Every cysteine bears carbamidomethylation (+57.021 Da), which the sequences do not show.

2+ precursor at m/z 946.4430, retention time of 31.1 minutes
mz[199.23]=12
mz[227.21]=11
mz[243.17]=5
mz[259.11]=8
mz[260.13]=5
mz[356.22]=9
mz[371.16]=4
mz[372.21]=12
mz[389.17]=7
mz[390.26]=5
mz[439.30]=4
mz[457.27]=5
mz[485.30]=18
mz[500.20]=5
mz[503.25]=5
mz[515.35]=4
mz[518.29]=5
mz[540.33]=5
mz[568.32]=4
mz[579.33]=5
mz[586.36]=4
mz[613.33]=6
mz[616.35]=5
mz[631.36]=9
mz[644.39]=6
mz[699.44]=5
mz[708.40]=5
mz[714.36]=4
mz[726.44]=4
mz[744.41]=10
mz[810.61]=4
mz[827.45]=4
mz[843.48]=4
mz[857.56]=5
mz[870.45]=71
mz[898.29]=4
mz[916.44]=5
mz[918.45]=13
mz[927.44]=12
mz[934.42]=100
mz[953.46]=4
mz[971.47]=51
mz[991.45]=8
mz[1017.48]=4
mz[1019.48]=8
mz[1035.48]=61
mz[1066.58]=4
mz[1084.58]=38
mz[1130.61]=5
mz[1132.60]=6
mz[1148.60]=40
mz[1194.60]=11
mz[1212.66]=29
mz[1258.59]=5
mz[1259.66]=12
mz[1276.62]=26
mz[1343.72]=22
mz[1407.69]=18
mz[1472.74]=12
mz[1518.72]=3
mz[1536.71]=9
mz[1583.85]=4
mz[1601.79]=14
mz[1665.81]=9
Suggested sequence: LIEEMQLTPEEM[+15.9949]QER (99%)
Modified residues: oxidation on M12; Formula: C78H130N20O30S2; Calculated monoisotopic mass: 1890.8703 Da; Error: +0.6 ppm; Matched intensity: 48%; Bonds covered: 9 of 14; Precursor neutral mass: 1890.871 Da; Residues the ladder does not order: P9-E10, M12-R15
Identified fragments:
- y7, 934.42
- y8, 1035.48
- y9, 1148.60
- y10, 1276.62
- y11, 1407.69
- b4, 485.30
- y10-NH3, 1259.66
- a2, 199.23
- b2, 227.21
- b6, 744.41
- b3, 356.22
- y13, 1665.81
- y12, 1536.71
- y8²⁺, 518.29
- a4, 457.27
- b5, 616.35
- y5, 708.40
- y4, 579.33
- b7, 857.56
- y7-H2O, 916.44
- y9-H2O, 1130.61
- y10-H2O, 1258.59
- b6-H2O, 726.44
- y8-H2O, 1017.48
- y12-H2O, 1518.72

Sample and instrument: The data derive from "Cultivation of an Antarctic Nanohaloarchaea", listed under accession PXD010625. Sample details: run type: fraction series; organism: Candidatus Nanohaloarchaeum antarcticus with Halorubrum lacusprofundi (enrichment co-culture); material: cells (whole cell protein extract); extract: SDS-PAGE gel slice, in-gel trypsin digest; fraction: gel slice 95-175 kDa. The protein sample was treated with trypsin for digestion. Instrument | Orbitrap Fusion Lumos. Expect fragment mass errors of up to 0.5 m/z.